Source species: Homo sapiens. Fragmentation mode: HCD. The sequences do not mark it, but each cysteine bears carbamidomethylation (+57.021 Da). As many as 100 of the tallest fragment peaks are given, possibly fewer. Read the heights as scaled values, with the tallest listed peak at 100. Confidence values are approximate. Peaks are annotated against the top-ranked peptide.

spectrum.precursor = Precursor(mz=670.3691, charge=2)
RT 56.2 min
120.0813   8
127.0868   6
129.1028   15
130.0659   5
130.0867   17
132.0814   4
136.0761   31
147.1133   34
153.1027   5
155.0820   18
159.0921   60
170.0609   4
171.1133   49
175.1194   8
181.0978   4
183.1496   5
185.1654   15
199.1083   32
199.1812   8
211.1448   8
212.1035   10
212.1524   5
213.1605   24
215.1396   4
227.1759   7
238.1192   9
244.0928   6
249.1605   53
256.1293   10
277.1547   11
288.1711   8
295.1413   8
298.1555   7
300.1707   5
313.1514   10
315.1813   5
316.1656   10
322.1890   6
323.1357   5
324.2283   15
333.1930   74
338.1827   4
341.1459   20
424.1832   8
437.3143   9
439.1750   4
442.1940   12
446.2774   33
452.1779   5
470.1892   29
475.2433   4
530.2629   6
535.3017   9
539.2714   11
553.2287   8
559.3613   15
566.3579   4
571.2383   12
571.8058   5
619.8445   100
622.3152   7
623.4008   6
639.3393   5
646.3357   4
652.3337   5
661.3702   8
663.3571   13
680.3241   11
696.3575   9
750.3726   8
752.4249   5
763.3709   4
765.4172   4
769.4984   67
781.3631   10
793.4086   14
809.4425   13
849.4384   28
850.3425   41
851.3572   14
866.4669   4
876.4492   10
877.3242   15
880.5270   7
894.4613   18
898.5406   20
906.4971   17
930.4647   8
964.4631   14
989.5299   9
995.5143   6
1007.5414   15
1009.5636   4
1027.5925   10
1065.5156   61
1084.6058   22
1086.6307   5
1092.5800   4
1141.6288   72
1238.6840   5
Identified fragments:
147.1133 y1
333.1930 y2
446.2774 y3
559.3613 y4
769.4984 y6
898.5406 y7
1027.5925 y8
1084.6058 y9
1141.6288 y10
1238.6840 y11
619.8445 y11^2
199.1083 b2
256.1293 b3
313.1514 b4
442.1940 b5
571.2383 b6
894.4613 b9
1007.5414 b10
129.1028 y1-18
130.0867 y1-17
315.1813 y2-18
316.1656 y2-17
880.5270 y7-18
181.0978 b2-18
238.1192 b3-18
295.1413 b4-18
424.1832 b5-18
553.2287 b6-18
763.3709 b8-18
876.4492 b9-18
989.5299 b10-18
171.1133 a2
866.4669 a9
127.0868 int. PG-28
155.0820 int. PG
183.1496 int. PL-28
199.1812 int. LL-28
211.1448 int. PL
212.1035 int. PGG
227.1759 int. LL
244.0928 int. GGE
300.1707 int. LW
324.2283 int. PLL
341.1459 int. PGGE
437.3143 int. PLLL
470.1892 int. PGGEE
159.0921 Imm-W
Assignment: TPGGEEPLLLWK
Probability correct: 99%
Formula: C63H98N14O18 | Error: +3.9 ppm | Bonds covered: 10 of 11 | Protein match: Interleukin-27 receptor subunit alpha (IL27RA, Q6UWB1) | Position in protein: 245-256 | Taxon: Homo sapiens